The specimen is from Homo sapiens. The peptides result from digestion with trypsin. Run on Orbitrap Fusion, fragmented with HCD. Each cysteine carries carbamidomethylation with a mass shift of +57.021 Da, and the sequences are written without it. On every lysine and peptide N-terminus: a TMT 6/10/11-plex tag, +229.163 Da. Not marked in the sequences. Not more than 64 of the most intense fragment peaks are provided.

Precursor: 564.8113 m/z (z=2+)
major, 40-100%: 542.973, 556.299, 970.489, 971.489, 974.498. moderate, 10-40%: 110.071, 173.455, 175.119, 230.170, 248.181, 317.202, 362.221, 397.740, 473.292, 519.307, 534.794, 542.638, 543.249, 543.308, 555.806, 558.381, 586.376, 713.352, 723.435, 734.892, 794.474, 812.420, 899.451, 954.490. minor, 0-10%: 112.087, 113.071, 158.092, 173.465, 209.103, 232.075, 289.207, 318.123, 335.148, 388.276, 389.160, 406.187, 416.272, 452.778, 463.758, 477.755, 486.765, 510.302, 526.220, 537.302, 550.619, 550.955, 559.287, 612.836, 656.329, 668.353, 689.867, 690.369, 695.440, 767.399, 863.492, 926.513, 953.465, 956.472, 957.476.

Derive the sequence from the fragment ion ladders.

The 2+ precursor ion, m/z 564.8113, has neutral mass 1127.608 Da.

y ladder, starting at 19.018 for water plus a proton, read from the C-terminus:
y1 175.119: +156.101 = R
y2 335.148: +160.029 = C(+57.02)
y3 406.187: +71.039 = A
y4 543.249: +137.062 = H
y5 656.329: +113.080 = L/I
y6 713.352: +57.023 = G
y7 812.420: +99.068 = V
End of the y ladder to MH+: 316.20 = S with the terminal +229.16

The b-ion series, read from the N-terminus, with a start of 1.007 (one proton):
b1 317.202: +316.195 = S with the terminal +229.16
b2 416.272: +99.070 = V
b3 473.292: +57.020 = G
b4 586.376: +113.084 = L/I
b5 723.435: +137.059 = H
b6 794.474: +71.039 = A
MH+ minus water minus the last b ion: 316.13 = a gap that could be C(+57.02) + R

We match the spectrum to SVGIHACR, calculated mass 1127.607 Da. Telling L from I takes more than these masses.

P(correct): 0.99
Fragment assignments: imm H (110.07), imm R-17 (112.09), y1-17 (158.09), y1 (175.12), int HA (209.10), tag ion (230.17), int AC (232.08), a1 (289.21), b1 (317.20), y2-17 (318.12), y2 (335.15), b5^2 (362.22), a2 (388.28), y3-17 (389.16), b6^2 (397.74), y3 (406.19), b2 (416.27), b3 (473.29), b7^2 (477.76), y4-17 (526.22), y4 (543.25), parent-18^2 (555.81), parent-17^2 (556.30), a4 (558.38), b4 (586.38), y5 (656.33), a5 (695.44), y6 (713.35), b5 (723.44), b6 (794.47), y7 (812.42)